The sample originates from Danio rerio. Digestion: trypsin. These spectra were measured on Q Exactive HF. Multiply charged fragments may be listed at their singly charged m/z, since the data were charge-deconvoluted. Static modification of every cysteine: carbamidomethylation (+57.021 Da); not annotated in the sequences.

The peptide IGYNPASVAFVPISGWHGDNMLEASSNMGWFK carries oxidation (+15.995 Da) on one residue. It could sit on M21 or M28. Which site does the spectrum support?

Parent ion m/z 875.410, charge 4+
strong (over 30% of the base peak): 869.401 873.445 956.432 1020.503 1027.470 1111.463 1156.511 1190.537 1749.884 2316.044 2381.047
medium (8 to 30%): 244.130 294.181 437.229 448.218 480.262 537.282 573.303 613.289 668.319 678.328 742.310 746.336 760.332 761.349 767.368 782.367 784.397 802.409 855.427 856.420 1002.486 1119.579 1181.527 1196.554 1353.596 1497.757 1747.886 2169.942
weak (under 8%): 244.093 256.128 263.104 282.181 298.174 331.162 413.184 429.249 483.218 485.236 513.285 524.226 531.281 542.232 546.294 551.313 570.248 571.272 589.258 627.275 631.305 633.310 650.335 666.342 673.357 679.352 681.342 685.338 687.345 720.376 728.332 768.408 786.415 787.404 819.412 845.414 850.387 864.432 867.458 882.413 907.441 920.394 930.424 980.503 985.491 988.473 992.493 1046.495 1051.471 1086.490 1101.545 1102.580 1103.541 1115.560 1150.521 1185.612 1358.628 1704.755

The evidence from y(8) at 956.432, y(9) at 1027.470 and y(10) at 1156.511 fits M21 and not M28. IGYNPASVAFVPISGWHGDNM(ox)LEASSNMGWFK, with M21 as the site.

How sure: 98%
Fragment assignments: {"internal-PAS": 256.128, "y(2)": 294.181, "internal-PIS": 298.174, "b(4)": 448.218, "y(3)": 480.262, "y(4)": 537.282, "y(10)-NH3 2+": 570.248, "internal-PASVAF": 573.303, "y(5)": 668.319, "b(7)-H2O": 685.338, "y(6)": 782.367, "b(8)-H2O": 784.397, "b(8)": 802.409, "b(9)-H2O": 855.427, "b(9)-NH3": 856.420, "y(7)": 869.401, "b(9)": 873.445, "y(16) 2+": 920.394, "y(8)": 956.432, "b(10)": 1020.503, "y(9)": 1027.470, "b(11)": 1119.579, "y(10)": 1156.511, "y(21)-H2O 2+": 1181.527, "y(21) 2+": 1190.537, "y(19)": 2169.942, "y(21)-CH4SO": 2316.044}